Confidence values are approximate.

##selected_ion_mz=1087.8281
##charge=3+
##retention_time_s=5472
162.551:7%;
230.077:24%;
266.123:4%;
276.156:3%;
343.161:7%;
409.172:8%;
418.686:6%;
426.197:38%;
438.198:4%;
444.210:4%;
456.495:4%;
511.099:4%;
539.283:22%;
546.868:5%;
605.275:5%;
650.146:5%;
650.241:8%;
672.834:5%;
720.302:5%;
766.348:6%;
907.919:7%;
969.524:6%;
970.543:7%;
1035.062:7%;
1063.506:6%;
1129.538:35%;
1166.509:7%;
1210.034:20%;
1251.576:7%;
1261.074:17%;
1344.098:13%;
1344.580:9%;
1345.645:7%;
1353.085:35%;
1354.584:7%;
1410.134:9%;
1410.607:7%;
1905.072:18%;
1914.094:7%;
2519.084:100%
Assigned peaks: 276.156 is y2; 605.275 is y5; 720.302 is y6; 1129.538 is y10; 907.919 is y16^2+; 2519.084 is y23; 1353.085 is y24^2+; 230.077 is b2; 343.161 is b3; 444.210 is b4; 1344.098 is y24-H2O^2+; 1344.580 is y24-NH3^2+; 426.197 is b4-H2O; 539.283 is b5-H2O
Interpretation: DNLTLWTSDTQGDGEEQNKPALQDAEEEK (very likely)
PTMs: none | Calculated mass: 3260.4593 Da | Error: +1.0 ppm | Bond coverage: 10 of 28 | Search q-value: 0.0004 | Neutral mass: 3260.462 Da | Order not shown by the fragments: D1-N2, T7-D13, G14-K19, P20-Q23, A25-E27, E28-K29

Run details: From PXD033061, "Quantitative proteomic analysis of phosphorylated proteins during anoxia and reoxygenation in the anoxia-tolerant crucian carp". Origin (species): Carassius carassius. Proteins were proteolysed with trypsin. Mass spectrometer used: Q Exactive.